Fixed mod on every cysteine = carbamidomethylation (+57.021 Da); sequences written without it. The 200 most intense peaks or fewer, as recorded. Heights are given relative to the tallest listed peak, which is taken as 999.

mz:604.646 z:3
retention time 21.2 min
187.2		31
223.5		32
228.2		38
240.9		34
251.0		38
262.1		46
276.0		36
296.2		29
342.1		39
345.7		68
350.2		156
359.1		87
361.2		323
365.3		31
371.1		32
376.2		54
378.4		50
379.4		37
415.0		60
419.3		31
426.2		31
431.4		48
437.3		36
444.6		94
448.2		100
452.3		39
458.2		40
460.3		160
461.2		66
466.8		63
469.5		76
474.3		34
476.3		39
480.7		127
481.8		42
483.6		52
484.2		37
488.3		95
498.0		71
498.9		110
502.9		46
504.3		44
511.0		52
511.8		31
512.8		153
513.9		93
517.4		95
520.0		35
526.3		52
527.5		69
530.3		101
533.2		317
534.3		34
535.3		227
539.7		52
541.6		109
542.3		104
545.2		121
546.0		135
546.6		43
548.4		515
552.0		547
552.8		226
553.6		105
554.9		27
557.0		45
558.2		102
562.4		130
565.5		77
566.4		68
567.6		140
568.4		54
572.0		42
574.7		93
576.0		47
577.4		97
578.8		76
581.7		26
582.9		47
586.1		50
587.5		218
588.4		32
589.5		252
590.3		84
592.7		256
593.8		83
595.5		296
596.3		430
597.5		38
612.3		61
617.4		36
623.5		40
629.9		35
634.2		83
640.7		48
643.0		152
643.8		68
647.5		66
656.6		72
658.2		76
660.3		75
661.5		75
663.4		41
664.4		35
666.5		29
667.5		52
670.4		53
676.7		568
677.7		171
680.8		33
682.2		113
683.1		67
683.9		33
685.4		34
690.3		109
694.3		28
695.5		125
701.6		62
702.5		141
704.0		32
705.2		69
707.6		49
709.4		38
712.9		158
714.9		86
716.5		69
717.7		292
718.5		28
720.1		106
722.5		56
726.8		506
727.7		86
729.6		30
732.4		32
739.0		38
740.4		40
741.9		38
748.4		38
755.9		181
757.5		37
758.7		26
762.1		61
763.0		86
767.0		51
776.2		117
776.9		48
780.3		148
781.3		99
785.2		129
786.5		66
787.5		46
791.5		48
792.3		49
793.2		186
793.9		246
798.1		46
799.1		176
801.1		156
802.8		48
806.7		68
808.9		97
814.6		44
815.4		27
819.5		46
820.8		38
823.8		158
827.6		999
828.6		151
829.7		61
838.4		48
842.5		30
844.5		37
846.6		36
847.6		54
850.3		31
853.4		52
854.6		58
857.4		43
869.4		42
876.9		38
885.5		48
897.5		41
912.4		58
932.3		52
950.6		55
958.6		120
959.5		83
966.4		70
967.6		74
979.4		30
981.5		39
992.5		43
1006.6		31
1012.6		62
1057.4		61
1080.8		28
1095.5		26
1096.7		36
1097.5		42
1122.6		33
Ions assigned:
* 361.2 = y3
* 460.3 = y4
* 461.2 = y4 isotope
* 480.7 = y8++
* 533.2 = y14+++
* 545.2 = y9++
* 548.4 = b11++
* 552.0 = y15+++
* 589.5 = y5
* 590.3 = y5 isotope
* 667.5 = b7
* 676.7 = b13++
* 726.8 = b14++
* 776.2 = b15++
* 799.1 = y14++
* 827.6 = y15++
* 846.6 = y7
Sequences that fit:
* SAGPPRTGELEQEVVSR - 0.99
Mods: none | Elemental formula: C75H126N24O28 | Calculated mass: 1810.9173 Da | Cleavages seen: 11 of 16 | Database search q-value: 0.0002 | Protein: Isoform 4 of Drebrin-like protein (Dbnl, Q9JHL4-4) | Residues: 230-246 | Taxon: Rattus norvegicus | Observed mass: 1810.916 Da

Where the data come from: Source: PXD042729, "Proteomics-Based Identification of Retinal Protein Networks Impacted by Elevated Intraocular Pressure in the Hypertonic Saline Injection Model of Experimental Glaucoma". Biological source: Rattus norvegicus. Conditions of this sample: strain: Brown Norway; material: retina; health: ocular hypertension; treatment: hypertonic saline episcleral vein injection; time: 3 weeks after ocular hypertension. The digesting enzyme was trypsin. Acquisition was done on LTQ Orbitrap Velos. Fragment masses are of low resolution, good to about 0.5 m/z.